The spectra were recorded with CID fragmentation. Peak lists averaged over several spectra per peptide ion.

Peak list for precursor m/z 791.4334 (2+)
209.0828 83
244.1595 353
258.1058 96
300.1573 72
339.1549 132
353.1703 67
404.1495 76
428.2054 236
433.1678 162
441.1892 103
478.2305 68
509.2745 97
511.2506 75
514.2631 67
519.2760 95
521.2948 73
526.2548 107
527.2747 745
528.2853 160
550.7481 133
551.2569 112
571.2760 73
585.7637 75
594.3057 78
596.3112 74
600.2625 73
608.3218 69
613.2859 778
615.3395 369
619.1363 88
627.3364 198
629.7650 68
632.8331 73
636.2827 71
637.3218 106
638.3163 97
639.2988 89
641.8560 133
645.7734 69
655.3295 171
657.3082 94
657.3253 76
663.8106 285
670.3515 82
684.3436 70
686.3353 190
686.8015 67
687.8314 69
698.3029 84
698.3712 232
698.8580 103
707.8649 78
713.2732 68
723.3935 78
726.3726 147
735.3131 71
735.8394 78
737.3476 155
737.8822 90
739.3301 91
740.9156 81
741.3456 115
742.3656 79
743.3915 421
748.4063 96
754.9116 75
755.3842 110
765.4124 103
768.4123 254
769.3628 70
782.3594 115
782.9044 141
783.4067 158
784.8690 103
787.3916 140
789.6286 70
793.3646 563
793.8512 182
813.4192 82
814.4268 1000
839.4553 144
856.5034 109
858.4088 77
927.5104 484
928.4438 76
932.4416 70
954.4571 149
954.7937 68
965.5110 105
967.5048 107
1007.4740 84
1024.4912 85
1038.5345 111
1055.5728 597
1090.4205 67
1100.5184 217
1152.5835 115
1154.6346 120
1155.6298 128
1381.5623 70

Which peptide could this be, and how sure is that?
{"GLEQVQIAQGGASVPK": "99%"}

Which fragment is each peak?
244.1595 is y2, 615.3395 is y7, 743.3915 is y8, 814.4268 is y9, 927.5104 is y10, 1055.5728 is y11, 528.2853 is y11++, 1154.6346 is y12, 641.8560 is y13++, 428.2054 is b4, 527.2747 is b5, 655.3295 is b6, 768.4123 is b7, 839.4553 is b8, 967.5048 is b9, 1152.5835 is b12, 726.3726 is y8-NH3, 1038.5345 is y11-NH3, 519.2760 is y11-H2O++, 637.3218 is b6-H2O, 627.3364 is a6, 782.9044 is prec-NH3++, 258.1058 is int EQ, 783.4067 is prec-NH3++ M+1, 1155.6298 is y12 M+1